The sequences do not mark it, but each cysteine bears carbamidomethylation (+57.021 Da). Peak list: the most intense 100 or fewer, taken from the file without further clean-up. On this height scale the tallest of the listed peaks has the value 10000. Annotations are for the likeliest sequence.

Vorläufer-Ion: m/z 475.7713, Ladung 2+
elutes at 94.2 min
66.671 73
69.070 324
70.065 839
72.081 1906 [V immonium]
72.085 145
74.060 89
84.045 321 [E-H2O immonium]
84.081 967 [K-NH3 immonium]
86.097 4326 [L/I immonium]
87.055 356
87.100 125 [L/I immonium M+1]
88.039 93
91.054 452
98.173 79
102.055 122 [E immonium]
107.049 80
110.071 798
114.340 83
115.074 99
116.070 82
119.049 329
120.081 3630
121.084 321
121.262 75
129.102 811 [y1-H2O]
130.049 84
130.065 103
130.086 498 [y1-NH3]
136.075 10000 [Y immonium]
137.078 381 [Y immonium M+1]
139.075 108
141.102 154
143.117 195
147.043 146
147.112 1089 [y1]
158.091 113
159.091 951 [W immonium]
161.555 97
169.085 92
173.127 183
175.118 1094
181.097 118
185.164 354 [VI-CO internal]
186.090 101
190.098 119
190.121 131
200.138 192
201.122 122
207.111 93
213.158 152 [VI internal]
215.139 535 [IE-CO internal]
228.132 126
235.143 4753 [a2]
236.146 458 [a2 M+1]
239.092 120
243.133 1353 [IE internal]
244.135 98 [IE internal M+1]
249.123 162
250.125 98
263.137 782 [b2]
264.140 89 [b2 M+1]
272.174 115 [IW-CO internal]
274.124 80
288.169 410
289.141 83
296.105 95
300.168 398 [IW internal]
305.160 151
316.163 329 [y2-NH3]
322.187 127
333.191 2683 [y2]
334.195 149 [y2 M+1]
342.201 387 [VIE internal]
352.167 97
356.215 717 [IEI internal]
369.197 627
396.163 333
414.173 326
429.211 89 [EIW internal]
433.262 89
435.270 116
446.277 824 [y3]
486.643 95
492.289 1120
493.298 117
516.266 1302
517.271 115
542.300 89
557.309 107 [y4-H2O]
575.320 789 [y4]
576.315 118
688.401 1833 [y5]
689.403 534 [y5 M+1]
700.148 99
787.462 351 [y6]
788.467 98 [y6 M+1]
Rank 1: YVIEIWK
Assignment confidence: confident
PTMs: none
Elemental formula: C48H71N9O11
Calculated monoisotopic mass: 949.5273 Da
Share of listed intensity explained: 70%
Cleavages seen: 6 of 6
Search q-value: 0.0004
Source protein: Vascular endothelial growth factor receptor 1 (MEDL_34470, A0A8S3SST1)
Protein positions: 371-377
Order not shown by the fragments: none

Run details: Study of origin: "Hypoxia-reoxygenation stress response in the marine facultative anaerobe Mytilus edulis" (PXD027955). Origin (species): Mytilus edulis. Proteolysis was carried out with trypsin. Spectra were acquired on Q Exactive.